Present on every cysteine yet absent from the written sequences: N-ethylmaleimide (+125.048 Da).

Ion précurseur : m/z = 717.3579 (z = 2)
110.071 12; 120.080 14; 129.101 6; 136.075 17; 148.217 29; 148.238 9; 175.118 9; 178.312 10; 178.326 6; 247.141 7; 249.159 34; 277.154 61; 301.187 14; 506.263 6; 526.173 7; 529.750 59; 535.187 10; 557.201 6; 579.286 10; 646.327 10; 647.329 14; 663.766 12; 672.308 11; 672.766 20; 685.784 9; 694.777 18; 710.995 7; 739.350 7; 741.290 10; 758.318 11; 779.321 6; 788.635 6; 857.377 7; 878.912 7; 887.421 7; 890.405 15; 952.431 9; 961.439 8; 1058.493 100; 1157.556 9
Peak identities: y(3) +PGK = 301.187; y(9) = 890.405; y(10) +A = 961.439; y(11) +P = 1058.493; y(11)²⁺ = 529.750; y(12) +V = 1157.556; y(12)²⁺ = 579.286; b(2) +IY = 277.154; y(1)-H2O = 129.101; a(2) = 249.159; immonium Y = 136.075
Ranking: {"IYVPAGNTGMEPGK": "90%"}
Modifications: none | Theoretical neutral mass: 1432.7021 Da | Cleavages seen: 5 of 13 | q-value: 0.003 | Observed mass: 1432.701 Da | Specificity: one end was not made by the enzyme | Order not fixed by the main ion series: I1-Y2, G6-E11, P12-K14

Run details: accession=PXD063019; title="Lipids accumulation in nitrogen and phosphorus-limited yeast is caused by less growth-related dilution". Species listed for the study: Yarrowia lipolytica and Rhodotorula toruloides. Conditions of this sample: strain: IFO0880; material: cells; method: label-free data-dependent acquisition, Orbitrap Fusion Lumos. The sample was digested using trypsin. Precursors were fragmented using HCD.